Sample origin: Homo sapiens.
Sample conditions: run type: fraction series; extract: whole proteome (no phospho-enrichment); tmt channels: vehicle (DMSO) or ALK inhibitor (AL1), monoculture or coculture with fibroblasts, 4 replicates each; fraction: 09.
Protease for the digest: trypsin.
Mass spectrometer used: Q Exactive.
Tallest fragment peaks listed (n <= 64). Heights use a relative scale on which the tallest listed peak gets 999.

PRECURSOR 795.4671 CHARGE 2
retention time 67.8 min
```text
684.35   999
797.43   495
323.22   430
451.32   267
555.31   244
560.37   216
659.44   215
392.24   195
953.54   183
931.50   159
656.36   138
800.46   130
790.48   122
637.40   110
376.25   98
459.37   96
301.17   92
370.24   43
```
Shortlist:
#1 (+304.21)-AALVMYWK(+304.21) | 90%
Elemental formula: C64[13C]14H122N12[15N]4O16S
Calculated monoisotopic mass: 1588.9297 Da
Precursor mass error: -6.3 ppm
Matched intensity: 35%
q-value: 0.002
Assignments:
b1 376.25
y1 451.32
b3 560.37
y2 637.40
b4 659.44
b5 790.48
y3 800.46
y4 931.50
b6 953.54